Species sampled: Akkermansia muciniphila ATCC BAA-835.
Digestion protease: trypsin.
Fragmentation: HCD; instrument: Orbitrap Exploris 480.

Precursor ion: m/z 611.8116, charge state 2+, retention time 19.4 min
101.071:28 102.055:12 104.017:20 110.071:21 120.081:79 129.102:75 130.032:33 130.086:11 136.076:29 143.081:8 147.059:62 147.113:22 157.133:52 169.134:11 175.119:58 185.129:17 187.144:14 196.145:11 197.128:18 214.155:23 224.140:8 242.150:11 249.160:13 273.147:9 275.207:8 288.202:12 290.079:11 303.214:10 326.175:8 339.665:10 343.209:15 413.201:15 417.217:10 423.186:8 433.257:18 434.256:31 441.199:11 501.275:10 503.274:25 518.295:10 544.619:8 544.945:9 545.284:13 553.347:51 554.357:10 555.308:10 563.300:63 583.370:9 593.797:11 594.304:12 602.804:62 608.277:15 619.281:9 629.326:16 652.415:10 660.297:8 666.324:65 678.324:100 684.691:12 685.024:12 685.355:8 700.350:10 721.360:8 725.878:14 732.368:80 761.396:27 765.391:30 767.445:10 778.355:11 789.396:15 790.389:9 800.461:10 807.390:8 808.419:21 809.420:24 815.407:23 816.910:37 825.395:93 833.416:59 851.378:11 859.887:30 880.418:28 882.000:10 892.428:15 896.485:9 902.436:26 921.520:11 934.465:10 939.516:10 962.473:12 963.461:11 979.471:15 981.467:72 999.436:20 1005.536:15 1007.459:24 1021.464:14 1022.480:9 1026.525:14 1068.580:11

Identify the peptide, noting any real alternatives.
QLTDVCTSTVR
Reliability: confident

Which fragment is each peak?
101.071 is a1; 175.119 is y1; 214.155 is a2; 224.140 is b2-H2O; 242.150 is b2; 441.199 is b4-NH3; 602.804 is p-H2O 2+; 660.297 is b6; 666.324 is y6; 765.391 is y7; 880.418 is y8; 963.461 is y9-H2O; 981.467 is y9

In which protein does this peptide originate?
Type III restriction protein res subunit (Amuc_1522, B2ULF6), residues 791 to 801.

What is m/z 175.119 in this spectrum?
That's y1 at m/z 175.119, in other words the last residue (R), charge 1+.

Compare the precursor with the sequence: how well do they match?
That is an error of +5.2 ppm, since the calculated m/z is 611.8084.

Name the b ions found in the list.
b2 and b6.